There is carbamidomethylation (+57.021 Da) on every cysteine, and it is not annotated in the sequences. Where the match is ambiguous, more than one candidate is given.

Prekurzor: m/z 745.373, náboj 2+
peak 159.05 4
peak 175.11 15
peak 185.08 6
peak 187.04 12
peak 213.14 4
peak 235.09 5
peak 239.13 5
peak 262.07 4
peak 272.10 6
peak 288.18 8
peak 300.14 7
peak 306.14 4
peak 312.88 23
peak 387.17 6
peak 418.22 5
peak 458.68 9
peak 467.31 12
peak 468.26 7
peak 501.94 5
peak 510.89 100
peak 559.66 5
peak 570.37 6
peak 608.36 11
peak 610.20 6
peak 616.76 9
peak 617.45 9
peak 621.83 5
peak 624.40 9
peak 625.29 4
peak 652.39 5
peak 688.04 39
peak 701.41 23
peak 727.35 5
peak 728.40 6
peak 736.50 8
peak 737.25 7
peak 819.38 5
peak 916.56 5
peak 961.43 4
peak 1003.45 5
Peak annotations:
* 175.11 = y1 +R
* 272.10 = y2 +P
* 468.26 = y4 +PV
* 624.40 = y5 +R
* 467.31 = y8^2 +PPD
* 510.89 = y9^2 +S
* 616.76 = y11^2 +PD
* 652.39 = y12^2 +A
* 688.04 = y13^2 +A
* 187.04 = b2 +DA
* 819.38 = y7-17
* 916.56 = y8-17
* 1003.45 = y9-17
* 159.05 = a2
* 736.50 = precursor-18^2
* 625.29 = y5+i
Putative IDs:
1. DAAPDSPPDRPVPR - firm
Modified residues: none | Formula: C63H100N20O22 | Calculated mass: 1488.7321 Da | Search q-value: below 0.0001 | Order not shown by the fragments: P4-D5, P7-D9, P11-V12

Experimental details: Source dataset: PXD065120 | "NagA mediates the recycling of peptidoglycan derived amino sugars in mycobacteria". The sample was taken from Mycolicibacterium smegmatis. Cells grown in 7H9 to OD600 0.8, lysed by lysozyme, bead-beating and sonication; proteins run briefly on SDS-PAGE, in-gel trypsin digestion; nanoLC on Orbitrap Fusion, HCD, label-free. Sample details: material: whole cells; medium: Middlebrook 7H9; time: mid-exponential phase (OD600 0.8); genotype: wild type. Proteins were digested with trypsin. Acquisition was done on Orbitrap Fusion. Fragments were measured at unit resolution, so match them within 0.5 m/z.